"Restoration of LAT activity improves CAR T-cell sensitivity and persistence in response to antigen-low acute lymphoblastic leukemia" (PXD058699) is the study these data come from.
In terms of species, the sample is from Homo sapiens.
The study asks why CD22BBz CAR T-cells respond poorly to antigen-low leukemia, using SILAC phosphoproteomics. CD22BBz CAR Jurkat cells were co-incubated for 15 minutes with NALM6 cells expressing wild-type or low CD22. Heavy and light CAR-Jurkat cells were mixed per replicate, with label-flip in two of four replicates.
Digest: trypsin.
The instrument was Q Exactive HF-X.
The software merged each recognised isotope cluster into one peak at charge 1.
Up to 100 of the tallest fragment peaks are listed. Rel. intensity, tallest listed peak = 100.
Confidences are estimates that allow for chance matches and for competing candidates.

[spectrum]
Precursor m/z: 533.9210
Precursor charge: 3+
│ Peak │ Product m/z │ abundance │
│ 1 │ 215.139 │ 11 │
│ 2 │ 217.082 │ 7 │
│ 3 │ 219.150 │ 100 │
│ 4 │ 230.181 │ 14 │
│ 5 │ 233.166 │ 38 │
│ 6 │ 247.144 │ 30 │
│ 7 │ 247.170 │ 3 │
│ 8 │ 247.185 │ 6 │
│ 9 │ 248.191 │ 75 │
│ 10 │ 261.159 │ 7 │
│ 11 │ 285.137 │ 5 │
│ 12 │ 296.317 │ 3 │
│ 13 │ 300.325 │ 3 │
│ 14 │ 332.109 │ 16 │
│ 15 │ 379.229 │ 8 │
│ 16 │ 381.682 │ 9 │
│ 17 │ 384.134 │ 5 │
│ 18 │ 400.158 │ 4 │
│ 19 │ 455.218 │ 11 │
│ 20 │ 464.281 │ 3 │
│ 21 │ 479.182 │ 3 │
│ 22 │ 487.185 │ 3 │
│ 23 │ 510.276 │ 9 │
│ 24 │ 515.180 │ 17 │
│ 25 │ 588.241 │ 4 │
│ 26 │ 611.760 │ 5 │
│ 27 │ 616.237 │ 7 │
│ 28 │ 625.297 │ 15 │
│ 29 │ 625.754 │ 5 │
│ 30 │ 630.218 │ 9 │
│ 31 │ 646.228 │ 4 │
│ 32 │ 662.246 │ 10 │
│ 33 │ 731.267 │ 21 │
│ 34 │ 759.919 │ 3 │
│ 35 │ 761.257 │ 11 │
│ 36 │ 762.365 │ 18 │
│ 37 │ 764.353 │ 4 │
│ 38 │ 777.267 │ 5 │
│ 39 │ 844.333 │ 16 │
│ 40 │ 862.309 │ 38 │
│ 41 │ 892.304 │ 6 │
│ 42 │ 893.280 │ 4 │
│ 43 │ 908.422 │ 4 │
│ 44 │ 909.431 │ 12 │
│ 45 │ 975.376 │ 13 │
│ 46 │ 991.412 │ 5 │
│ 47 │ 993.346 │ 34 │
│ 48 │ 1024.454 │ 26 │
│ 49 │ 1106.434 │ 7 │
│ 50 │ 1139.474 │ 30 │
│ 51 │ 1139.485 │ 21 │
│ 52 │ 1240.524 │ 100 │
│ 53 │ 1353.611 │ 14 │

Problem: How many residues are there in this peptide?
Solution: Its length is 13 residues.

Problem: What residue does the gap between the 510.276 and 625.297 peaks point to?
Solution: The gap amounts to 115.021; the matching residue is aspartate (D) at residue mass 115.027.

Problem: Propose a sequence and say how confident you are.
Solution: VFITDDFHDMMPK[+4.0251]
Confidence: firm

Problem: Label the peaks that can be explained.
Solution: [(219.150, "a2"), (1240.524, "y10"), (248.191, "y2"), (233.166, "int FI-CO"), (247.144, "b2"), (1024.454, "y8"), (1139.485, "y9"), (762.365, "y6"), (332.109, "int TDD"), (625.297, "y5"), (230.181, "y2-H2O"), (1353.611, "y11"), (909.431, "y7"), (455.218, "y7++"), (215.139, "int IT"), (381.682, "y6++"), (510.276, "y4"), (379.229, "y3"), (261.159, "int FI"), (217.082, "int TD"), (384.134, "int HDM"), (611.760, "y10-H2O++"), (285.137, "int FH")]

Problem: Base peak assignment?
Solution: m/z 219.150 is a2: the first 2 residues (VF), charge 1+, minus CO.

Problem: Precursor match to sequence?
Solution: The calculated m/z comes out at 533.9210, for an error of 0.0 ppm.

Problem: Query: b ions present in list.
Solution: b2.